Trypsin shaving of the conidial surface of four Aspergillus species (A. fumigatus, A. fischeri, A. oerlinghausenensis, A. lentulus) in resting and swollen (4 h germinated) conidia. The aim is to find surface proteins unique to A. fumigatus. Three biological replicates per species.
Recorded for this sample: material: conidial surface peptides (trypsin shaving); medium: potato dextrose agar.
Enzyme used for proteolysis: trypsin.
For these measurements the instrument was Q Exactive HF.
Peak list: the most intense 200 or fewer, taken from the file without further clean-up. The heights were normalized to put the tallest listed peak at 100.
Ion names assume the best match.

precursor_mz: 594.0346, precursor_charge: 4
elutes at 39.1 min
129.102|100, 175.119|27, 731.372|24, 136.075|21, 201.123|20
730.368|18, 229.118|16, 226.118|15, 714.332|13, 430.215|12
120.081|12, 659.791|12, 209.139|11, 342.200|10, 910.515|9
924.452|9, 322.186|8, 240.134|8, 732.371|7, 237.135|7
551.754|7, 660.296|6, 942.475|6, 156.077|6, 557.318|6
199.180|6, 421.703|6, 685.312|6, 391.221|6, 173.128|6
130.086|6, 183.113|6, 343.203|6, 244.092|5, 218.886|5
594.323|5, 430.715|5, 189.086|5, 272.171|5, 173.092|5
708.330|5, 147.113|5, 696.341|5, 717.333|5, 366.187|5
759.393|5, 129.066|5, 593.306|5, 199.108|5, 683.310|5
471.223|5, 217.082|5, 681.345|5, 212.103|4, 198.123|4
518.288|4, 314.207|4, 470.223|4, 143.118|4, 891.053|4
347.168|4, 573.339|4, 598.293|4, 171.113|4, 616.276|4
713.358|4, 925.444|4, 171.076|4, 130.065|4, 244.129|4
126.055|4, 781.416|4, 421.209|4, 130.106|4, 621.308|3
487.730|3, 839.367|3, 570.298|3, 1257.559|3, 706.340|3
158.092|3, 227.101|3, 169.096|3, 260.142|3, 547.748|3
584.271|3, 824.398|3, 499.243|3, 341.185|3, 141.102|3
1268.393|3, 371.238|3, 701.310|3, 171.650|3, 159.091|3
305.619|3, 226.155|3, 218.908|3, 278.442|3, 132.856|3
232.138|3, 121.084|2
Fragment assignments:
y1 +R 175.12
y3 +GD 347.17
y6 +PMR 731.37
y6^2 366.19
y7^2 +Q 430.22
y8^2 +D 487.73
y9^2 +Q 551.75
y10^2 +E 616.28
y11^2 +S 659.79
b8 942.48
y1-NH3 158.09
y6-H2O 713.36
y6-NH3 714.33
y7-H2O^2 421.21
y7-NH3^2 421.70
b2-H2O 240.13
b6-H2O 696.34
b8-H2O 924.45
b8-NH3 925.44
y7^2 13C 430.72
y11^2 13C 660.30
y6 13C 732.37
Peptide matches:
- EKNREGLDLSEQDQPMRGDR (confidence 90%)
Molecular formula: C94H157N33O37S | Calculated mass: 2372.1139 Da | Precursor mass error: -1.9 ppm | Cleavages seen: 9 of 19 | Residues the ladder does not order: E1-D8, P15-R17, G18-D19